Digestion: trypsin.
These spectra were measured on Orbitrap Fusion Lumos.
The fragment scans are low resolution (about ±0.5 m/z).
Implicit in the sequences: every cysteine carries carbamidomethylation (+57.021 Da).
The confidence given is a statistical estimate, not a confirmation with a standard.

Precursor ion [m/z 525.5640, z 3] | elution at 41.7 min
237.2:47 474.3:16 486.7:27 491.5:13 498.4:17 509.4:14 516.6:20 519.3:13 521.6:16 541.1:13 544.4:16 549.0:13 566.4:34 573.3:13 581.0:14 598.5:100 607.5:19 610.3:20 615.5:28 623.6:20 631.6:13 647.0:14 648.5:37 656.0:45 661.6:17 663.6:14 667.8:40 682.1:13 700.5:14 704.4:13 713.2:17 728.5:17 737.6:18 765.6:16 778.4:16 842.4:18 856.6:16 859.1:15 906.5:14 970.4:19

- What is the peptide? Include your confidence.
  TYDPQKDFEEM(ox)R
Estimated confidence: 98%

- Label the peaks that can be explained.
  a2+ (237.2) | b8++ (498.4) | y9++ (598.5) | y10++ (656.0) | y11-H2O++ (728.5) | y11++ (737.6) | y6+ (842.4) | y7+ (970.4)

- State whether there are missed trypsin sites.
  1 in total, after K6.